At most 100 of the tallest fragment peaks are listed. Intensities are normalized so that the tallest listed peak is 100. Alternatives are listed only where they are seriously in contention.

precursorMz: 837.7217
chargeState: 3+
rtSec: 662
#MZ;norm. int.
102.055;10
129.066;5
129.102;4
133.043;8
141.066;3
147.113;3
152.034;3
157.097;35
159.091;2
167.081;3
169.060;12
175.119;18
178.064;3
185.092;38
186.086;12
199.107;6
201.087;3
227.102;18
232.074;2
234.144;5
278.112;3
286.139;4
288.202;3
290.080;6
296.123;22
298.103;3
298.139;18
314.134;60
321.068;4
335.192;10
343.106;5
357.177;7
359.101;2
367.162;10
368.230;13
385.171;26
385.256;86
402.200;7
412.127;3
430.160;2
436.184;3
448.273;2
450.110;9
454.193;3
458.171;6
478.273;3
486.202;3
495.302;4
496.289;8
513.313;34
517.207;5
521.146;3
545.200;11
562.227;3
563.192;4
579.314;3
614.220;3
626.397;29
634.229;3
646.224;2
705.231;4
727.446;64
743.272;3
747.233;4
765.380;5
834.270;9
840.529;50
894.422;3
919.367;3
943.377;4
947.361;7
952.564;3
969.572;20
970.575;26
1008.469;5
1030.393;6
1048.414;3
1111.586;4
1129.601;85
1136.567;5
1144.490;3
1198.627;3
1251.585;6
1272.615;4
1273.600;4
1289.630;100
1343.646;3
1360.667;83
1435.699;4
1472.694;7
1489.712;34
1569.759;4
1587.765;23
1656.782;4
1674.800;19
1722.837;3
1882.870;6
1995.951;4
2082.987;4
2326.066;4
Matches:
1. GQENSLC[Carbamidomethyl]WTALDKNEGEMITSK - 90%
PTMs: carbamidomethylation on C7
Calculated monoisotopic mass: 2510.1417 Da
Explained intensity: 10%
Cleavages seen: 16 of 21
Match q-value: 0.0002
Precursor neutral mass: 2510.143 Da
Order taken from the database: G1-Q2, E3-N4, W8-T9, A10-L11, G16-E17
Marked peaks: 147.11: y1, 234.14: y2, 335.19: y3, 448.27: y4, 579.31: y5, 765.38: y7, 894.42: y8, 1008.47: y9, 1136.57: y10, 1251.59: y11, 1435.70: y13, 1722.84: y15, 1882.87: y16, 1995.95: y17, 2082.99: y18, 2326.07: y20, 186.09: b2, 129.10: y1-H2O, 169.06: b2-NH3, 298.10: b3-NH3, 102.06: imm. E, 133.04: imm. C(cam), 159.09: imm. W

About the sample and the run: Digestion of the proteins employed trypsin. Data acquired on Orbitrap Fusion Lumos.